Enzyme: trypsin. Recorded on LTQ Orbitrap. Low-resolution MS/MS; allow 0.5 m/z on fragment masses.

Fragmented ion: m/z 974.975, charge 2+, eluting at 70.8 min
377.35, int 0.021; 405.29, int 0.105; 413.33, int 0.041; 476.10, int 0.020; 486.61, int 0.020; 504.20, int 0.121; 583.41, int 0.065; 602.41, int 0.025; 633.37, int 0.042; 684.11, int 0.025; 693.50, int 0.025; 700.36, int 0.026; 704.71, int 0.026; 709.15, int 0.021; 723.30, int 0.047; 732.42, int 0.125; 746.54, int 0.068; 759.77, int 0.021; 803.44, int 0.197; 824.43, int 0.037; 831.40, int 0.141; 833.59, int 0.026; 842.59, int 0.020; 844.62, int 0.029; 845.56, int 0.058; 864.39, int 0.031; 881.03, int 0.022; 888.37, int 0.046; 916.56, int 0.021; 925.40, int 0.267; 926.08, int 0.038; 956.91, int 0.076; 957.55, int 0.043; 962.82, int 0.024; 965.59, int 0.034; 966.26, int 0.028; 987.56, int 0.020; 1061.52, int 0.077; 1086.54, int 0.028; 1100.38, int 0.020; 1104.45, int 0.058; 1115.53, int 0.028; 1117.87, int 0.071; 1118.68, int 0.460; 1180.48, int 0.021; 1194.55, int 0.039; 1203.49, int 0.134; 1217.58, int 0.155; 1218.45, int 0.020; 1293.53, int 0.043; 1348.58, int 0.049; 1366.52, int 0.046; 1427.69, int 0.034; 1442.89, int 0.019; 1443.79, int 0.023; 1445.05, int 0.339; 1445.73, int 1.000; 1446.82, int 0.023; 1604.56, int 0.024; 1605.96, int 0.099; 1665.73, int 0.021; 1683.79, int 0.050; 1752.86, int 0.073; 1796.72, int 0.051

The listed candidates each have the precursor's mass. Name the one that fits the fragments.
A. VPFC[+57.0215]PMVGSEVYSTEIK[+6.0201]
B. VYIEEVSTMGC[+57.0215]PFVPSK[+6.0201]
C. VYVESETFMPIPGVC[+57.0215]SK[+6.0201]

Answer: A, VPFC[+57.0215]PMVGSEVYSTEIK[+6.0201]. Matched b and y ion counts: 22 for A, 6 for B and 3 for C.

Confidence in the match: very strong
Peaks accounted for: {"y6": 746.54, "y7": 845.56, "y9": 1061.52, "y10": 1118.68, "y11": 1217.58, "y13": 1445.73, "y14": 1605.96, "y15": 1752.86, "y16(2+)": 925.40, "b4": 504.20, "b6": 732.42, "b7": 831.40, "b8": 888.37, "b10": 1104.45, "b11": 1203.49, "b12": 1366.52, "b15": 1683.79, "b16": 1796.72, "y3-H2O": 377.35, "y13-H2O": 1427.69, "b10-H2O": 1086.54, "b15-H2O": 1665.73, "a7 or y14(2+)": 803.44, "y11 M+1": 1218.45, "y13 M+1": 1446.82}